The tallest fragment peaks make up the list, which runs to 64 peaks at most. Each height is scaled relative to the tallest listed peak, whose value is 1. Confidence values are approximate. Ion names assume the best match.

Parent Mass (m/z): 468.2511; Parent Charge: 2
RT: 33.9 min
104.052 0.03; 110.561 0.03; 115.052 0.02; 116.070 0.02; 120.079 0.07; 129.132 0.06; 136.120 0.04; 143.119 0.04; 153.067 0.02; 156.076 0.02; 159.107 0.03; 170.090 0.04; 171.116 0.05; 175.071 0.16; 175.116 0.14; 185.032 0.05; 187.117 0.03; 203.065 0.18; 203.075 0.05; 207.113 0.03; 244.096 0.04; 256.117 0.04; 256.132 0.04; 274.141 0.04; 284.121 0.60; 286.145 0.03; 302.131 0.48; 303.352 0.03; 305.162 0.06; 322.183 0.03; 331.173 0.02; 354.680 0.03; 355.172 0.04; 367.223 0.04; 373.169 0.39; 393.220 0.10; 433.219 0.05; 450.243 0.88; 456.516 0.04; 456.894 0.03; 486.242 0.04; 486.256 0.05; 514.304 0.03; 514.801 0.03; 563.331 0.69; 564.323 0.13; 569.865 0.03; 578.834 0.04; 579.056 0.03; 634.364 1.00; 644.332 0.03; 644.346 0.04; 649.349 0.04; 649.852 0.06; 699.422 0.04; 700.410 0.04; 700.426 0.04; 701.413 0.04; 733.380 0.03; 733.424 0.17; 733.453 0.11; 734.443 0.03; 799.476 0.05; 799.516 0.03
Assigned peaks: 120.079 imm F, 175.071 a2+, 175.116 y1+, 203.065 b2+, 274.141 a3+, 284.121 b3-H2O+, 302.131 b3+, 305.162 y2-NH3+, 322.183 y2+, 355.172 b4-H2O+, 367.223 y7++, 373.169 b4+, 393.220 y3+, 433.219 y4-NH3+, 450.243 y4+, 486.256 b5+, 563.331 y5+, 634.364 y6+, 733.424 y7+
Candidate: DSVAIGAFR 99%
Mods: none | Elemental formula: C41H66N12O13 | Calculated mass: 934.4872 Da | Precursor mass error: +0.4 ppm | Explained intensity: 75% | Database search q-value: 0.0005

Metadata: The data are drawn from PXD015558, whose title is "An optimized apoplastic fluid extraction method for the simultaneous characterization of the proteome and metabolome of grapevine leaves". Origin (species): Vitis vinifera. The study optimises a vacuum-infiltration-centrifugation method to extract apoplastic fluid from grapevine leaves for simultaneous proteome and metabolome profiling. Two cultivars, Trincadeira and Regent, were sampled from clonal plants. Proteins were fractionated by 1D gel and digested in-gel. Proteins were digested with trypsin. The spectra were recorded on TripleTOF 6600.